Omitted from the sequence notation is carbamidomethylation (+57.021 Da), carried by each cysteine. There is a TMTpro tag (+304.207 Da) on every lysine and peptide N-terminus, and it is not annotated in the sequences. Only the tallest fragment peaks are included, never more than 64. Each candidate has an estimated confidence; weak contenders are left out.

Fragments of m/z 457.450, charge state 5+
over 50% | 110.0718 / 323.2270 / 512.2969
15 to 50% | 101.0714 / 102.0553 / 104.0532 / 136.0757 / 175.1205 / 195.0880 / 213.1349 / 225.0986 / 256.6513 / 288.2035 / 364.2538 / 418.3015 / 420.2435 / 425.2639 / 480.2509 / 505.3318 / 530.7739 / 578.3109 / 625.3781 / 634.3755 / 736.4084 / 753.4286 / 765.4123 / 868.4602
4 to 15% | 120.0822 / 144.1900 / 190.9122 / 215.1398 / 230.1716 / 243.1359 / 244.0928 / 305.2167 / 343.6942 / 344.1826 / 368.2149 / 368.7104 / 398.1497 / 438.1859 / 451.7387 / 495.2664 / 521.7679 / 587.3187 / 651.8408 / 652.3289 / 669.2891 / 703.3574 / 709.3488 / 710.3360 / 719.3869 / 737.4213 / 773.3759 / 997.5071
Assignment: ISIEMHGTLEDQLSHLR
How sure: confident, 99%
Competing matches: n/a
Modifications: only the fixed ones; Elemental formula: C92[13C]7H164N26[15N]2O31S; Intensity explained: 65%; Protein: Alpha-actinin-1 (Actn1, Q7TPR4); Order not fixed by the main ion series: I3-M5, H6-T8
Peak assignments:
immonium Q 101.0714
immonium E 102.0553
immonium M 104.0532
immonium H 110.0718
y1 175.1205
internal-HG 195.0880
y3^2 213.1349
internal-TL 215.1398
internal-SH 225.0986
internal-IE 243.1359
internal-DQ 244.0928
y4^2 256.6513
y2 288.2035
tag ion 305.2167
internal-TLE 344.1826
y6-18^2 368.2149
y6-17^2 368.7104
internal-EMH 398.1497
b1 418.3015
y3 425.2639
y4-17 495.2664
b2 505.3318
y4 512.2969
b8-18^2 578.3109
b8^2 587.3187
y5 625.3781
y12^2 703.3574
y6-17 736.4084
y6 753.4286
y7 868.4602
y8 997.5071

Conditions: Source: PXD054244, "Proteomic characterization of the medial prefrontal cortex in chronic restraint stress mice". Species: Mus musculus. Experimental condition: material: medial prefrontal cortex. Protein digestion was performed with trypsin. Data acquired on Orbitrap Fusion Lumos.